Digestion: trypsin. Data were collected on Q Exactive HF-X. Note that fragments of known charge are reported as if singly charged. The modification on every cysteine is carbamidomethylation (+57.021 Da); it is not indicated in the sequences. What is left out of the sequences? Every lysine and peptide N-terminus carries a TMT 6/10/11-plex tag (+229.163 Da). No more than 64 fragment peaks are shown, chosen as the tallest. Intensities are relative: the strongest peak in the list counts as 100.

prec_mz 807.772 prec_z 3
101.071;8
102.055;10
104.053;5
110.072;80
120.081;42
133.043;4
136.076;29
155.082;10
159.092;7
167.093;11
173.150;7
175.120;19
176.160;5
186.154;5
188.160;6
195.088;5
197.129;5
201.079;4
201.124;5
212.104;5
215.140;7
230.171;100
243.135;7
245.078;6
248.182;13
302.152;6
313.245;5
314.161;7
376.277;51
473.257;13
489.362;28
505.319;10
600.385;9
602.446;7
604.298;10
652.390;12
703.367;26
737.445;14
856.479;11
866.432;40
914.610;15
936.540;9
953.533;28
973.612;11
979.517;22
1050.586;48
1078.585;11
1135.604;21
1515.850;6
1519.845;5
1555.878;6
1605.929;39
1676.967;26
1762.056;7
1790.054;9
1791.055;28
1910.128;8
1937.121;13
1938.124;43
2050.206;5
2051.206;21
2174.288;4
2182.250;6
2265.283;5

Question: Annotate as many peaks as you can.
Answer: 376.28 (y1), 505.32 (y2), 652.39 (y3), 856.48 (y5), 953.53 (y6), 1050.59 (y7), 1555.88 (y12), 473.26 (b3), 604.30 (b4), 703.37 (b5), 866.43 (b6), 979.52 (b7), 1078.59 (b8), 1135.60 (b9), 155.08 (internal PG), 167.09 (internal GH-CO), 195.09 (internal GH), 197.13 (internal VP), 302.15 (internal PGF), 102.06 (immonium E), 104.05 (immonium M), 110.07 (immonium H), 120.08 (immonium F), 136.08 (immonium Y), 230.17 (intact tag)

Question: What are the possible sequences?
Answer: AGDMVYIVGHVPPGFFEK (very high)

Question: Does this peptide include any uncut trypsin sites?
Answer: None present.

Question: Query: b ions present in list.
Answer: b3, b4, b5, b6, b7, b8 and b9.